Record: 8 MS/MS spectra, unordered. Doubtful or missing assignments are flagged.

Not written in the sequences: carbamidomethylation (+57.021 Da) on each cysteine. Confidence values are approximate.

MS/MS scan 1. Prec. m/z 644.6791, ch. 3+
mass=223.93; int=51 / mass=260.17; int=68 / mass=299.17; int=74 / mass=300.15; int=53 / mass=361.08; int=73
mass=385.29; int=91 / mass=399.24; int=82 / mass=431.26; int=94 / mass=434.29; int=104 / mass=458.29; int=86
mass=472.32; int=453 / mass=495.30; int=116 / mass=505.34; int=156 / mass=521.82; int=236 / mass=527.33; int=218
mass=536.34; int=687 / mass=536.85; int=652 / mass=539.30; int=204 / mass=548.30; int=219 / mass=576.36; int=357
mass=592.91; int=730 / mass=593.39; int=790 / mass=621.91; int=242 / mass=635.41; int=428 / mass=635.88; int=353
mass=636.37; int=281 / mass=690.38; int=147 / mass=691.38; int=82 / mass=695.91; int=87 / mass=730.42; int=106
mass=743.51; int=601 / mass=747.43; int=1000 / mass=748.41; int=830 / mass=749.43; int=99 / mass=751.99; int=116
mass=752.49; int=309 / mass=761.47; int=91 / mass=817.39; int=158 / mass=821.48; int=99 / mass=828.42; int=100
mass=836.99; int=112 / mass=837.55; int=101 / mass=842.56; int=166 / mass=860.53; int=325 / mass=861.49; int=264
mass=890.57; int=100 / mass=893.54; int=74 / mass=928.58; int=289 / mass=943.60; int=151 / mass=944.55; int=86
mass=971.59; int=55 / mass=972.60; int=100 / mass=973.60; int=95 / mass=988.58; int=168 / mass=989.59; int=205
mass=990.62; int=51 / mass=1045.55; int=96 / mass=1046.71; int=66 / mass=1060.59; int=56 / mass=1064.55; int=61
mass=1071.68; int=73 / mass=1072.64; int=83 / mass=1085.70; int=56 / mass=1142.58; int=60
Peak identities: 260.17 -> y2, 576.36 -> y5, 690.38 -> y6, 747.43 -> y7, 860.53 -> y8, 989.59 -> y9, 495.30 -> y9 2+, 743.51 -> b7, 943.60 -> b9, 472.32 -> b9 2+, 1072.64 -> b10, 536.85 -> b10 2+, 593.39 -> b11 2+, 621.91 -> b12 2+, 836.99 -> b16 2+, 893.54 -> b17 2+, 730.42 -> y7-NH3, 842.56 -> y8-H2O, 971.59 -> y9-H2O, 1071.68 -> y10-NH3, 505.34 -> a5, 691.38 -> y6 13C, 944.55 -> b9 13C, 990.62 -> y9 13C
Interpretation: IPAHNLPTVQ[+0.9840]LGNSNDLK
Certainty: 0.90
Not ruled out: IPAHN[+0.9840]LPTVQLGNSNDLK (prob. 0.05)
The peaks do not settle the modification site.
Chemical formula: C84H138N24O28
Share of listed intensity explained: 45%

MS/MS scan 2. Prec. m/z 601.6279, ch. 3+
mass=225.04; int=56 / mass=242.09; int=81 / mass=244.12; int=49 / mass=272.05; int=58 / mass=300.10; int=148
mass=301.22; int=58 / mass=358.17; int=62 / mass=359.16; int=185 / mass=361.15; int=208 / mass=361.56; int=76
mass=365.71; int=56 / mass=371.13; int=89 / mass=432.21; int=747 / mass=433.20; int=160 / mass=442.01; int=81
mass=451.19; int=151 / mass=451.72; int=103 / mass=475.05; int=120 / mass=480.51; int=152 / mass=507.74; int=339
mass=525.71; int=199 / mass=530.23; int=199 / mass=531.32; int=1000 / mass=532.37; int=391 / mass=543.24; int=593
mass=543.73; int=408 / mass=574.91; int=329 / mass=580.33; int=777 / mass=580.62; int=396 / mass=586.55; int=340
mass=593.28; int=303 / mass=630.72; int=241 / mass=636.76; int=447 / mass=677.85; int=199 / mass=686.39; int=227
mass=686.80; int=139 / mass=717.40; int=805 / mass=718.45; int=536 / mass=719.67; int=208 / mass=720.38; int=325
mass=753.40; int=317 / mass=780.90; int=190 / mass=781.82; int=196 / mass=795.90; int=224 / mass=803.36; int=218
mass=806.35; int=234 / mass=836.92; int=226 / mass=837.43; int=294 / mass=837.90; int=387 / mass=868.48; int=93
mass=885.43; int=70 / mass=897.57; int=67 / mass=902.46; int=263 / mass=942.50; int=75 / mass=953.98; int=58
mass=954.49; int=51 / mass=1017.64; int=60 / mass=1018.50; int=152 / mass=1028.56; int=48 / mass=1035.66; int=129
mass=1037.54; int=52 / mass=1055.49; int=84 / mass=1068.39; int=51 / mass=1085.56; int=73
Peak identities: 361.15 -> y2, 432.21 -> y3, 531.32 -> y4, 717.40 -> y5, 359.16 -> y5 2+, 902.46 -> y7, 525.71 -> y8 2+, 630.72 -> y11 2+, 781.82 -> y14 2+, 837.90 -> y15 2+, 242.09 -> b2, 543.24 -> b5, 451.19 -> b9 2+, 543.73 -> b11 2+, 636.76 -> b12 2+, 686.39 -> b13 2+, 885.43 -> y7-NH3, 1068.39 -> b11-H2O, 806.35 -> b15-NH3 2+ or b15-H2O 2+, 433.20 -> y3 13C, 532.37 -> y4 13C
Interpretation: KIVSDGN[-17.0265]GM[+15.9949]NAWVAWR
Certainty: 0.70

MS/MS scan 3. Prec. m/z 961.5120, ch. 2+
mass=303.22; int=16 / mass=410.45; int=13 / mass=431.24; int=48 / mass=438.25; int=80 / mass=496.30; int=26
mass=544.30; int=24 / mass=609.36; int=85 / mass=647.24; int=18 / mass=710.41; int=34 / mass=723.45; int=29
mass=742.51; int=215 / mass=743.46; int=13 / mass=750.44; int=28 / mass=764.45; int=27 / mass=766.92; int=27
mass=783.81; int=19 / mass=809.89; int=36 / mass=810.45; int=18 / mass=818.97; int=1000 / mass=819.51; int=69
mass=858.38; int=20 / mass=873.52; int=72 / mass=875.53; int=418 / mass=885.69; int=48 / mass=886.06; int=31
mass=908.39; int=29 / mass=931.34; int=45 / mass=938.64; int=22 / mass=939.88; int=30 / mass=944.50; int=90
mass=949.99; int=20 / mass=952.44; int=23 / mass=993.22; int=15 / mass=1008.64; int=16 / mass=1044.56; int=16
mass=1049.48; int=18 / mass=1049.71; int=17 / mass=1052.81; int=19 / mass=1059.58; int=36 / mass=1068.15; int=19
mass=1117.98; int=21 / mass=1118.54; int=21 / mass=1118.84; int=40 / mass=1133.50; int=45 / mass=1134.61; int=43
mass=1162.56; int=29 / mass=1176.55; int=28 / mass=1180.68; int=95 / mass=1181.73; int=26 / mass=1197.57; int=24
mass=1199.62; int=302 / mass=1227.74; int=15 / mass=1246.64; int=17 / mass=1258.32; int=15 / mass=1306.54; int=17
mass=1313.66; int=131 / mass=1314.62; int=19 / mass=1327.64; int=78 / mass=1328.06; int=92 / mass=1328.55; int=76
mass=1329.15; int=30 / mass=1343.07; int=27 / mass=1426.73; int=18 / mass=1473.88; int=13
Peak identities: 303.22 -> y3, 431.24 -> y5, 544.30 -> y6, 742.51 -> y8, 873.52 -> y9, 944.50 -> y10, 1199.62 -> y13, 1313.66 -> y14, 818.97 -> y17 2+, 875.53 -> y18 2+, 496.30 -> b4, 609.36 -> b5, 723.45 -> b6, 1180.68 -> b11, 1162.56 -> b11-H2O, 952.44 -> precursor-H2O 2+, 743.46 -> y8 13C, 1314.62 -> y14 13C
Interpretation: [+43.0058]-EIPLLNPSAAMPTLGAAGR
Certainty: 0.90
Chemical formula: C83H140N24O26S
Share of listed intensity explained: 65%

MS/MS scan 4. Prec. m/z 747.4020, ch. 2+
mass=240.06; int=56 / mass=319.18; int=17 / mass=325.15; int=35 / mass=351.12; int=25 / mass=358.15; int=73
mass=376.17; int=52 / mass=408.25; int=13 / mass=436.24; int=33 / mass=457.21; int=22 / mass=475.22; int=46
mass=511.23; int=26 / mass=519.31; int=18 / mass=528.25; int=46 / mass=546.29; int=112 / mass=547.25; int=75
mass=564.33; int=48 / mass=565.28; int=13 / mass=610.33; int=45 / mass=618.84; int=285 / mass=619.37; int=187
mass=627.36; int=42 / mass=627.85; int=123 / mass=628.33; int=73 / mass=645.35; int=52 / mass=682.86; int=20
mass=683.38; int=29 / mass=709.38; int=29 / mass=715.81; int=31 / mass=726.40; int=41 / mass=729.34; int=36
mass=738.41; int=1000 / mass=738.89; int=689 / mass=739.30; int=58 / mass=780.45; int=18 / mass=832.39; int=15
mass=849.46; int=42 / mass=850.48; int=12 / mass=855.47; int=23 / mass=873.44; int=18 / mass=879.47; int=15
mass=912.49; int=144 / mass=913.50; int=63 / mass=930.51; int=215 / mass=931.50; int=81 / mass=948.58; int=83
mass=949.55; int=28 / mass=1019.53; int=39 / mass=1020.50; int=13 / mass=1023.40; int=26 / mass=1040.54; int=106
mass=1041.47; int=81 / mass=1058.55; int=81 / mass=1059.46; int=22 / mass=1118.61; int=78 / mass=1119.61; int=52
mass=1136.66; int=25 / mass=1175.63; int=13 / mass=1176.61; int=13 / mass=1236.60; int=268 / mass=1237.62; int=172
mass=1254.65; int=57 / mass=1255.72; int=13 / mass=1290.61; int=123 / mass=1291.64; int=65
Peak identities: 358.15 -> y4, 457.21 -> y5, 528.25 -> y6, 627.36 -> y7, 726.40 -> y8, 855.47 -> y9, 912.49 -> y10, 1040.54 -> y11, 1236.60 -> y13, 618.84 -> y13 2+, 682.86 -> y14 2+, 1136.66 -> b11, 1290.61 -> b13, 511.23 -> y6-NH3, 610.33 -> y7-NH3, 709.38 -> y8-NH3, 1023.40 -> y11-NH3, 240.06 -> b2-H2O, 436.24 -> b4-H2O, 564.33 -> b5-H2O, 849.46 -> b8-H2O, 948.58 -> b9-H2O, 1019.53 -> b10-H2O, 1118.61 -> b11-H2O, 1175.63 -> b12-H2O, 738.41 -> precursor-H2O 2+, 913.50 -> y10 13C, 1041.47 -> y11 13C, 1237.62 -> y13 13C, 1291.64 -> b13 13C
Interpretation: EKPVQGEVVAVGN[-17.0265]GK
Certainty: 0.70

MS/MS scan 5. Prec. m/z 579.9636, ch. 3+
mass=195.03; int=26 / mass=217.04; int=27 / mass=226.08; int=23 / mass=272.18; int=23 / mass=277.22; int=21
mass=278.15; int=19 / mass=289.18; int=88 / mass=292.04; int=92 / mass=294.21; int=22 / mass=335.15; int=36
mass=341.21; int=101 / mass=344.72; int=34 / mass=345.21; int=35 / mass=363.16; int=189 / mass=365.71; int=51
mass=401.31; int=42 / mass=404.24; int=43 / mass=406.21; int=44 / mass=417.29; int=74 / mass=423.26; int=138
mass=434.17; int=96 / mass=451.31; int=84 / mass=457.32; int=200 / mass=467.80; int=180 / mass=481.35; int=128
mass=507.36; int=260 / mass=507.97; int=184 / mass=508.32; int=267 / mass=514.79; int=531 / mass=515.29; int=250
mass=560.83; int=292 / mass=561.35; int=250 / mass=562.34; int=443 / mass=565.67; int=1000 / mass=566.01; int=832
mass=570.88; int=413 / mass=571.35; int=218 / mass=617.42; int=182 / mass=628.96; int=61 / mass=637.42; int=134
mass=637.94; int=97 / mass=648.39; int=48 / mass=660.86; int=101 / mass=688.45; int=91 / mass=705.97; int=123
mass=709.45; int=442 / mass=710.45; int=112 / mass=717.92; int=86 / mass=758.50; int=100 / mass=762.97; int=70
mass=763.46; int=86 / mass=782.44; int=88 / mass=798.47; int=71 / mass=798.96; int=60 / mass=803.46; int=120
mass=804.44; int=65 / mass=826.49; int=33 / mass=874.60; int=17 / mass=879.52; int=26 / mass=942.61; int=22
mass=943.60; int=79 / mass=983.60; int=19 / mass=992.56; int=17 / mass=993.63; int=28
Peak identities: 417.29 -> y3, 617.42 -> y5, 688.45 -> y6, 344.72 -> y6 2+, 803.46 -> y7, 514.79 -> y9 2+, 562.34 -> b4, 467.80 -> b7 2+, 560.83 -> b9 2+, 660.86 -> b11 2+, 457.32 -> y8-H2O 2+, 709.45 -> b5 or y12 2+, 804.44 -> y7 13C
Interpretation: YRELFPQDAAELER isolated at M+1
Certainty: 0.55

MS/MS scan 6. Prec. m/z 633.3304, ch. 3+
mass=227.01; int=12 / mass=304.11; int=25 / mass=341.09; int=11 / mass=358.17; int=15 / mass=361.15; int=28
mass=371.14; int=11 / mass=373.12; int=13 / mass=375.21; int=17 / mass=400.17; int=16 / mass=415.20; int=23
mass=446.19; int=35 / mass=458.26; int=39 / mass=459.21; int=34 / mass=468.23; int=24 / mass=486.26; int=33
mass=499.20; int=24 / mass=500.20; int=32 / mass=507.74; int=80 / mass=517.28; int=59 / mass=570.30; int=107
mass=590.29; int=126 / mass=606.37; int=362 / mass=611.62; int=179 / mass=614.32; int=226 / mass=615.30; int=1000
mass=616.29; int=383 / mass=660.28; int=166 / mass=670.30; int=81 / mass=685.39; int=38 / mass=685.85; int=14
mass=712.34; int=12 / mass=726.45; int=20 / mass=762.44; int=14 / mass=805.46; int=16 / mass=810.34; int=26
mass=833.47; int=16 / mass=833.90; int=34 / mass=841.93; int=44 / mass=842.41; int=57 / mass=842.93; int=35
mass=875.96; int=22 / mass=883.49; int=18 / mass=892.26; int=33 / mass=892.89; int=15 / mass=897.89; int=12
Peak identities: 446.19 -> y4, 670.30 -> y6, 685.39 -> y13 2+, 841.93 -> y16 2+, 507.74 -> b10 2+, 614.32 -> b12 2+, 875.96 -> b17 2+
Interpretation: ITGKKPM[+15.9949]AGNNVSHANNK isolated at M+1
Certainty: 0.98
Chemical formula: C78H133N27O26S
Share of listed intensity explained: 15%

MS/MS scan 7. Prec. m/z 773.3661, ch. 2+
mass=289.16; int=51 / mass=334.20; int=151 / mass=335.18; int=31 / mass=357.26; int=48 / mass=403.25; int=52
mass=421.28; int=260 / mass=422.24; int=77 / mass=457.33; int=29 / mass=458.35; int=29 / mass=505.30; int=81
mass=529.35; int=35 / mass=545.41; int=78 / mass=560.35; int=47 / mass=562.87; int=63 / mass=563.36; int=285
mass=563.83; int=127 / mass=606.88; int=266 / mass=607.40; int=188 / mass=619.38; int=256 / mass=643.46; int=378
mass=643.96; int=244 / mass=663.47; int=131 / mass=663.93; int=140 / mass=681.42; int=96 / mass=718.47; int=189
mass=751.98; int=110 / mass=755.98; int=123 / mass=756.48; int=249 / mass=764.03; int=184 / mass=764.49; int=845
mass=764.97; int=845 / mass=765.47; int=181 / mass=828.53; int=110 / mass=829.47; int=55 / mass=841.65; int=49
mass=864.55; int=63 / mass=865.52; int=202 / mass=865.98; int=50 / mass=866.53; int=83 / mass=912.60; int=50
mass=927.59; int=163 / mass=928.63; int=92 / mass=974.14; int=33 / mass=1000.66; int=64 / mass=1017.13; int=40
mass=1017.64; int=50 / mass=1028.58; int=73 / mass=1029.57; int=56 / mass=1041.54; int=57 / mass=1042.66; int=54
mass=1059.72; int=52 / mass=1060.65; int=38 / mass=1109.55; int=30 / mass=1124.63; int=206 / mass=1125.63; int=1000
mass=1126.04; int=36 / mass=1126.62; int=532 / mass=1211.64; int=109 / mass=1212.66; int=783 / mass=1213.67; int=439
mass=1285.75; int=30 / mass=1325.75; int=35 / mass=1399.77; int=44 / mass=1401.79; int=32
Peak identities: 505.30 -> y4, 619.38 -> y5, 718.47 -> y6, 865.52 -> y7, 1028.58 -> y8, 1125.63 -> y9, 563.36 -> y9 2+, 1212.66 -> y10, 606.88 -> y10 2+, 1325.75 -> y11, 334.20 -> b3, 421.28 -> b4, 681.42 -> b6, 828.53 -> b7, 927.59 -> b8, 1041.54 -> b9, 1399.77 -> b12, 403.25 -> b4-H2O, 663.47 -> y11 2+ or b6-H2O, 764.49 -> precursor-H2O 2+, 422.24 -> b4 13C, 829.47 -> b7 13C, 928.63 -> b8 13C, 1029.57 -> y8 13C, 1213.67 -> y10 13C
Interpretation: GYISPYFVNNQ[+0.9840]DK
Certainty: 0.55
Not ruled out: GYISPYFVNN[+0.9840]QDK (prob. 0.40)
The peaks do not settle the modification site.

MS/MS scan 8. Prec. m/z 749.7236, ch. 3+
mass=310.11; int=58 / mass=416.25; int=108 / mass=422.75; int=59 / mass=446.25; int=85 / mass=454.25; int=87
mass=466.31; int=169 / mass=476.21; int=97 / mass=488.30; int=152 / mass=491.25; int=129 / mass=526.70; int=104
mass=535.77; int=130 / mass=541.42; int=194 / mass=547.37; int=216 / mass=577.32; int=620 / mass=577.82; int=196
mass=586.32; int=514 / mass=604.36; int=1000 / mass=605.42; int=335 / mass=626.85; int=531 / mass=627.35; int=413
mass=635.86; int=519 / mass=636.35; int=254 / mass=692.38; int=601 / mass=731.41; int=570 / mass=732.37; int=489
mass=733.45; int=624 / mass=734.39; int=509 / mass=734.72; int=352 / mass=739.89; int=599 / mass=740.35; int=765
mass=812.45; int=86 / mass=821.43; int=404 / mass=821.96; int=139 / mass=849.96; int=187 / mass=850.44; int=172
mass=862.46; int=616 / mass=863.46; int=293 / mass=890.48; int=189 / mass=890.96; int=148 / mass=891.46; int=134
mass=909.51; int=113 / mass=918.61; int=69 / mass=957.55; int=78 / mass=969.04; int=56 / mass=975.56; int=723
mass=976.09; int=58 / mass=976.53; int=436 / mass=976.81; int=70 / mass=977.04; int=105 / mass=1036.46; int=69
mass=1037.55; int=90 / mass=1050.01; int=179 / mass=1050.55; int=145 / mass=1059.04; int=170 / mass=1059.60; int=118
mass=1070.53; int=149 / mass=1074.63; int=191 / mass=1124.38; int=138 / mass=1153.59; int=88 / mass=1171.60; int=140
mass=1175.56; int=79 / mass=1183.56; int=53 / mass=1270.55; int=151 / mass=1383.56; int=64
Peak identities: 547.37 -> y4, 604.36 -> y5, 733.45 -> y6, 862.46 -> y7, 975.56 -> y8, 488.30 -> y8 2+, 1074.63 -> y9, 1175.56 -> y10, 310.11 -> b3, 466.31 -> b4, 454.25 -> b8 2+, 1070.53 -> b9, 535.77 -> b9 2+, 1171.60 -> b10, 586.32 -> b10 2+, 1270.55 -> b11, 635.86 -> b11 2+, 692.38 -> b12 2+, 821.43 -> b14 2+, 849.96 -> b15 2+, 976.81 -> b17 2+, 1050.01 -> b18 2+, 422.75 -> y7-H2O 2+, 957.55 -> y8-H2O, 731.41 -> b6-H2O, 1153.59 -> b10-H2O, 577.32 -> b10-H2O 2+, 626.85 -> b11-H2O 2+, 812.45 -> b14-H2O 2+, 890.48 -> y15 2+ or b8-NH3, 605.42 -> y5 13C, 863.46 -> y7 13C
Interpretation: TAHRPWGTYTVLEEGPRFK isolated at M+2
Certainty: 0.99
Chemical formula: C103H153N29O28
Share of listed intensity explained: 60%

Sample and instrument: The sample under study is from Acidithiobacillus caldus. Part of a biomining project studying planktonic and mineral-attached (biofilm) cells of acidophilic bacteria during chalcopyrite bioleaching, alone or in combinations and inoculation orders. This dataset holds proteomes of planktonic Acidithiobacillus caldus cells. Proteolytic enzyme: trypsin. Tandem mass spectra were obtained on LTQ Orbitrap Elite. MS2 resolution: low (0.5 m/z tolerance).